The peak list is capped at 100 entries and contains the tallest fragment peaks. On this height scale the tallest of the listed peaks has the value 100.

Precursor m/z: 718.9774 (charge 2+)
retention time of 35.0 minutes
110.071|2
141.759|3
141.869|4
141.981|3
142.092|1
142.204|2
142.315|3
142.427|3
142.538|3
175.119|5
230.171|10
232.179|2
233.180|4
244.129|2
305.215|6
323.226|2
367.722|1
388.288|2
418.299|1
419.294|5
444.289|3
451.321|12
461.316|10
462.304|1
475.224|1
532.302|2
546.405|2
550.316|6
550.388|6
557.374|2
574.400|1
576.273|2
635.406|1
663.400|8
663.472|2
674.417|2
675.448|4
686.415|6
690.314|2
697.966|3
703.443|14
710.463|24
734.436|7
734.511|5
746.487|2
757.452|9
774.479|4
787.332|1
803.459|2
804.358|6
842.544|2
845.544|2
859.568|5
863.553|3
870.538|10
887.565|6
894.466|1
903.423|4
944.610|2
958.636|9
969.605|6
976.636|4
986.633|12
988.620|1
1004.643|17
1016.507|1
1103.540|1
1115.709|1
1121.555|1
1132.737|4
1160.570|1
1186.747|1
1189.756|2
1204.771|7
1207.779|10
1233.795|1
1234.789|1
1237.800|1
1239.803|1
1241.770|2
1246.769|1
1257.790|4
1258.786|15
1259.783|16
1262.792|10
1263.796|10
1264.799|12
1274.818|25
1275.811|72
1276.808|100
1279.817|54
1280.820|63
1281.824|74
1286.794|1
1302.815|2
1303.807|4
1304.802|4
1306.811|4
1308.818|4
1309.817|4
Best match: (tmtpro)-RIEAIVK(tmtpro) - 99%
Chemical formula: C53[13C]14H119N13[15N]4O16 | Error: +2.1 ppm | Bonds covered: 6 of 6 | Measured neutral mass: 1435.940 Da
What each peak is:
305.215 → whole tag
444.289 → b5++
451.321 → y1
461.316 → b1
546.405 → a2
550.388 → y2
557.374 → b2-NH3
574.400 → b2
663.472 → y3
675.448 → a3
686.415 → b3-NH3
703.443 → b3
710.463 → precursor-NH3++
734.511 → y4
746.487 → a4
757.452 → b4-NH3
774.479 → b4
845.544 → y5-H2O
859.568 → a5
863.553 → y5
870.538 → b5-NH3
887.565 → b5
958.636 → a6
969.605 → b6-NH3
976.636 → y6
986.633 → b6

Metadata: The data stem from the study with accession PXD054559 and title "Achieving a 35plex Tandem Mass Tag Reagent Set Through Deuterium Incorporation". This one is from Homo sapiens. Recorded for this sample: material: cells. The proteins had been digested by trypsin. Fragmentation by HCD.